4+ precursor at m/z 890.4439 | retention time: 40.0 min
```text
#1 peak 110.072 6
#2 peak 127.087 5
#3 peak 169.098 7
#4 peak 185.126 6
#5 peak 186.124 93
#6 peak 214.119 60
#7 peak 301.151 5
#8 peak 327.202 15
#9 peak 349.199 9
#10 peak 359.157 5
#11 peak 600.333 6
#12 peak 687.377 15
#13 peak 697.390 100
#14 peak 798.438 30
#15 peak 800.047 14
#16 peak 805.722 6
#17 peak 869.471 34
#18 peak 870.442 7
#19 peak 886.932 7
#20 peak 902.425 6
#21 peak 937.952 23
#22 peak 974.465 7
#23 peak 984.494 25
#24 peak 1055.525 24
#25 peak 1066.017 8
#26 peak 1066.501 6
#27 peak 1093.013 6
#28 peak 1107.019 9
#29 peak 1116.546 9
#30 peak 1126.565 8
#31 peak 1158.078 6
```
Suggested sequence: NVLSDSR(+10)PAM(ox)APGSSHLGAPASTTTAADATPSGSLAR(+10) (confidence 0.85); or anything else (confidence 0.15)
PTMs: a heavy SILAC label on R7, oxidation on M10 and a heavy SILAC label on R37; Matched intensity: 82%; Bonds covered: 12 of 36; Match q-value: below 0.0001; Protein: Coronin-1B (CORO1B, Q9BR76)
Fragment matches: 110.07 (immonium H), 169.10 (int PA), 185.13 (y1), 186.12 (a2), 214.12 (b2), 327.20 (b3), 349.20 (y7(2+)), 359.16 (int TAAD), 600.33 (y6), 697.39 (y7), 798.44 (y8), 869.47 (y9), 902.43 (b18(2+)), 937.95 (b19(2+)), 984.49 (y10), 1055.53 (y11), 1107.02 (b23-H2O(2+)), 1126.57 (y12)

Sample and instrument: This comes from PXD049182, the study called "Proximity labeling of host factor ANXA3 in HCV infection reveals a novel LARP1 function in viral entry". Proteolysis: trypsin. The peptide ions were fragmented by HCD; the mass spectrometer was Q Exactive.